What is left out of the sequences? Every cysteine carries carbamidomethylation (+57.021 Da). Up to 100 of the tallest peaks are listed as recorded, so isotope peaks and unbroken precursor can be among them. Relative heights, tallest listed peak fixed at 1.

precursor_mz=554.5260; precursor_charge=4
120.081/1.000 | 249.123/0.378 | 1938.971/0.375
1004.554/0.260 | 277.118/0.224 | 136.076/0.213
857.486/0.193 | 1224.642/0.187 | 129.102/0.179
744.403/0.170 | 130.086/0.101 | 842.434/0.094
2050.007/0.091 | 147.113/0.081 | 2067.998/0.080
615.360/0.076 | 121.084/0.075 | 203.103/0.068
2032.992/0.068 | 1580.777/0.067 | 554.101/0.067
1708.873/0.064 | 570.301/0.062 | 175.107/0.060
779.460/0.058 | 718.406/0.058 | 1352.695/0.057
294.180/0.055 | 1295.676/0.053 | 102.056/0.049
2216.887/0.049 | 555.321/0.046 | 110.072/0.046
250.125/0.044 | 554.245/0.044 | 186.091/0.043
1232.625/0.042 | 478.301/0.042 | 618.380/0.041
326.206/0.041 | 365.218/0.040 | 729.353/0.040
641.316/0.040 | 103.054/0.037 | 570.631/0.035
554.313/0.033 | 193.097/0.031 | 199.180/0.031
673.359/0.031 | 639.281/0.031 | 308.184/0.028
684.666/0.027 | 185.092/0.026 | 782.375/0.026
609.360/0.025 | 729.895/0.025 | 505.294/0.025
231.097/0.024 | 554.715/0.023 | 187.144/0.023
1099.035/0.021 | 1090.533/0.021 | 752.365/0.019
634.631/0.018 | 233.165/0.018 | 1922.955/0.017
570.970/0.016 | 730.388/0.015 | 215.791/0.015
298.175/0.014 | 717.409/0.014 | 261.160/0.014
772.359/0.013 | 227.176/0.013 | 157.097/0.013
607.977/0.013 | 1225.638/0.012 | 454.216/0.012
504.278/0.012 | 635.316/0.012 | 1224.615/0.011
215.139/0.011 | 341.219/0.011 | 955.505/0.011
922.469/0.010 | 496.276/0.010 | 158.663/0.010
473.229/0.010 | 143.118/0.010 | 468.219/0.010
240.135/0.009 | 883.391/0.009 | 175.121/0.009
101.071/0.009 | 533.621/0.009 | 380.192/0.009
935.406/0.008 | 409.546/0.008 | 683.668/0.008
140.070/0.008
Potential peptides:
- FETEKNNGAGYFLEHLAFK [0.99]
Monoisotopic mass: 2214.0746 Da; Precursor mass error: +0.1 ppm; Bond coverage: 15 of 18; Protein match: Cytochrome b-c1 complex subunit 1, mitochondrial (UQCRC1, P31930); Residues: 81-99; Protein's organism: Homo sapiens; Order taken from the database: T3-E4, G10-Y11
Assignments: Imm-E at 102.06; Imm-H at 110.07; Imm-F at 120.08; Imm-F isotope at 121.08; y1-H2O at 129.10; y1-NH3 at 130.09; Imm-Y at 136.08; y1 at 147.11; internal-ET-CO at 203.10; internal-ET at 231.10; internal-FL-CO at 233.17; a2 at 249.12; a2 isotope at 250.13; internal-FL at 261.16; b2 at 277.12; y2 at 294.18; y5++ at 308.18; y3 at 365.22; internal-LEH at 380.19; y4 at 478.30; y15+++ at 570.30; y15+++ isotope at 570.63; y15+++ 2nd isotope at 570.97; y5 at 615.36; y6 at 744.40; y14-NH3++ at 782.38; y7 at 857.49; y8 at 1004.55; y10 at 1224.64; y10 isotope at 1225.64; y11 at 1295.68; y12 at 1352.70; y14 at 1580.78; y15 at 1708.87; y17 at 1938.97; y18-H2O at 2050.01; y18 at 2068.00

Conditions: The sample under study is from Homo sapiens. DSP-crosslinked HCT116 lysates; antibody pull-down on protein G magnetic beads, on-column trypsin digestion, C18 StageTips; 50 cm PepMap column, 140 min gradient, Q Exactive Plus, data-dependent top-10 HCD; MaxQuant/Andromeda peak lists. Sample conditions: strain: HCT116; material: cells; treatment: DSP crosslinking; extract: immunoprecipitation, on-bead tryptic digest. Digestion was done with trypsin. Instrument used: Q Exactive Plus. These are deconvoluted peaks, so an ion of higher charge, the precursor included, can appear at its 1+ m/z.